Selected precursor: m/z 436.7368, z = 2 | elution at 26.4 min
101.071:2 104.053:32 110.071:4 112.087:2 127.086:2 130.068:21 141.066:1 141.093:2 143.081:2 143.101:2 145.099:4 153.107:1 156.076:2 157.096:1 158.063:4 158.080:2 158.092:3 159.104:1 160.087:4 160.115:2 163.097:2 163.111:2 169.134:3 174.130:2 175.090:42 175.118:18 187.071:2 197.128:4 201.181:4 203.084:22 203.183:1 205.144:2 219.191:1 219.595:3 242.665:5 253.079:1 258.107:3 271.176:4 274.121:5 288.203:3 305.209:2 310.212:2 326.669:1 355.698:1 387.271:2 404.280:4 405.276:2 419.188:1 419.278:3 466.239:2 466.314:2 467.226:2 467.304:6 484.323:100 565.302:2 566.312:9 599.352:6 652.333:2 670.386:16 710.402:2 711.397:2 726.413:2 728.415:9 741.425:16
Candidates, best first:
1) MAADPVLR, 0.99
Cleavages seen: 7 of 7 | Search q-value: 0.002 | Neutral mass: 871.459 Da | Stretches of unproven order: none
Peak assignments:
104.053 M immonium
112.087 R-NH3 immonium
143.081 int AA
158.092 y1-NH3
169.134 int PV-CO
175.090 a2
175.118 y1
187.071 int AD
197.128 int PV
203.084 b2
242.665 y4^2
258.107 int AAD
271.176 y2-NH3
274.121 b3
288.203 y2
310.212 int PVL
387.271 y3
466.314 y4-H2O
484.323 y4
599.352 y5
670.386 y6
741.425 y7

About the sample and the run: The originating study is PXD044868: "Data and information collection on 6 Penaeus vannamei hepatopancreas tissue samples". Sample species: Penaeus vannamei. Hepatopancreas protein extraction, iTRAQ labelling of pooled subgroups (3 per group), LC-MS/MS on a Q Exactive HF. Sample details: material: hepatopancreas; treatment: white spot syndrome virus infection; time: 12 h post infection. Digestion was done with trypsin. Source instrument: Q Exactive HF.